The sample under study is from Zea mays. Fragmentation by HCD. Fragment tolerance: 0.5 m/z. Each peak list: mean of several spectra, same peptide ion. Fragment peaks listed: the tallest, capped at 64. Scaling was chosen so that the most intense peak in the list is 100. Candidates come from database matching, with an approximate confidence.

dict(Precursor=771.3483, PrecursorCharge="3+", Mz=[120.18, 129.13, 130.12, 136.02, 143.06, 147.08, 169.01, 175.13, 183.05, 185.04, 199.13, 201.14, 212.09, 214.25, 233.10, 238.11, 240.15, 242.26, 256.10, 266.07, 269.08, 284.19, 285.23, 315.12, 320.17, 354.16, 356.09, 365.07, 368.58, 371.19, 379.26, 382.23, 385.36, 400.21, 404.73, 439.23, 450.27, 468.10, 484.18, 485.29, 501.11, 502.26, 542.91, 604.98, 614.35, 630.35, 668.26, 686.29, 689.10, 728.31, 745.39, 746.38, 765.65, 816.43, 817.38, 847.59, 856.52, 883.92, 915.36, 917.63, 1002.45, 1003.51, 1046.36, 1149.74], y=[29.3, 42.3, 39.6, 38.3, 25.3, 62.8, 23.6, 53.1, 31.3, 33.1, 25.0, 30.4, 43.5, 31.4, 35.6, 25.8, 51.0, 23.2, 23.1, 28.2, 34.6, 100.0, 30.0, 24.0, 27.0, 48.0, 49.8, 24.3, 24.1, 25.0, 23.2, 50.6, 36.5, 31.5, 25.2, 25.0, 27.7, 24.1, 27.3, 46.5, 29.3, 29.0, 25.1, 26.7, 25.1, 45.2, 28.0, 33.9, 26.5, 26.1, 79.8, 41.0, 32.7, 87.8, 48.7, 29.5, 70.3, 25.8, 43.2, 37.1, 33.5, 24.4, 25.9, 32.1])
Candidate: S(+79.97)TLFPN(+0.98)FGSMFSVADQQQVK (0.50) or ST(+79.97)LFPN(+0.98)FGSMFSVADQQQVK (0.25) or STLFPN(+0.98)FGS(+79.97)MFSVADQQQVK (0.20)
Peak annotations under the best match: 284.19 b3-98, 816.43 y7, 745.39 y6, 147.08 y1, 382.23 b3, 817.38 y7 M+1, 354.16 a3, 630.35 y5, 915.36 y8, 129.13 y1-18, 746.38 y6 M+1, 269.08 b2, 1002.45 y9, 765.65 precursor-18^3, 1149.74 y10, 120.18 Imm-F, 502.26 y4, 728.31 y6-17, 371.19 b6^2, 1003.51 y9 M+1